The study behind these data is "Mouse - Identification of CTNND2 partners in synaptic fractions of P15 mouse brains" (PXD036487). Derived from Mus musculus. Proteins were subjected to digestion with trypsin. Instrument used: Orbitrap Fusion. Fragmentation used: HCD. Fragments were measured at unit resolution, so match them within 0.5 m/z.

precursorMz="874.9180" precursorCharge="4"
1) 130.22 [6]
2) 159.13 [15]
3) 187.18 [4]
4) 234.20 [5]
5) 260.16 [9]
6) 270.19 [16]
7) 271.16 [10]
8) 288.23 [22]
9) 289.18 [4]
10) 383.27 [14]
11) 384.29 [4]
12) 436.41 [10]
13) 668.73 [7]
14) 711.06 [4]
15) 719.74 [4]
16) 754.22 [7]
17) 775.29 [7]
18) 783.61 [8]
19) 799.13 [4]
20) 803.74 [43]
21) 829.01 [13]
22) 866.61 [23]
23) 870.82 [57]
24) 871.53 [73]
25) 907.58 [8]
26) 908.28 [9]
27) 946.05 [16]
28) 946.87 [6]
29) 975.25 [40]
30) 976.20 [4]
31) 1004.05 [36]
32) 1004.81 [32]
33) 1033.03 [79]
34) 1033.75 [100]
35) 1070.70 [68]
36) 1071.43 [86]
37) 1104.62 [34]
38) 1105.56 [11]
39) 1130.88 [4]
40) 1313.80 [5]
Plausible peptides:
  WTISSSDESEDEKPKPDKPSASSHPQAGQGVSK	0.90
Formula: C147H230N42O57
Theoretical neutral mass: 3495.6390 Da
Precursor mass error: +1.1 ppm
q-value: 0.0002
From protein: Tyrosyl-DNA phosphodiesterase 1 (Tdp1, Q8BJ37)
Residues whose order the peaks leave open: W1-T2, E8-D11, P14-D17, K18-H24, P25-V31, S32-K33
Matched peaks:
1) 130.22 [6] (y1-NH3)
2) 159.13 [15] (Imm-W)
3) 187.18 [4] (?)
4) 234.20 [5] (y2)
5) 260.16 [9] (a2)
6) 270.19 [16] (b2-H2O)
7) 271.16 [10] (?)
8) 288.23 [22] (?)
9) 289.18 [4] (?)
10) 383.27 [14] (b3-H2O)
11) 384.29 [4] (b3-H2O iso1)
12) 436.41 [10] (y9++)
13) 668.73 [7] (y20+++)
14) 711.06 [4] (y21+++)
15) 719.74 [4] (?)
16) 754.22 [7] (y22+++)
17) 775.29 [7] (?)
18) 783.61 [8] (y16++)
19) 799.13 [4] (?)
20) 803.74 [43] (?)
21) 829.01 [13] (?)
22) 866.61 [23] (?)
23) 870.82 [57] (?)
24) 871.53 [73] (y9)
25) 907.58 [8] (y26+++)
26) 908.28 [9] (?)
27) 946.05 [16] (y27+++)
28) 946.87 [6] (?)
29) 975.25 [40] (?)
30) 976.20 [4] (?)
31) 1004.05 [36] (y29+++)
32) 1004.81 [32] (?)
33) 1033.03 [79] (y30+++)
34) 1033.75 [100] (?)
35) 1070.70 [68] (y31+++)
36) 1071.43 [86] (?)
37) 1104.62 [34] (y32+++ or b10-H2O)
38) 1105.56 [11] (?)
39) 1130.88 [4] (y22++)
40) 1313.80 [5] (b24++)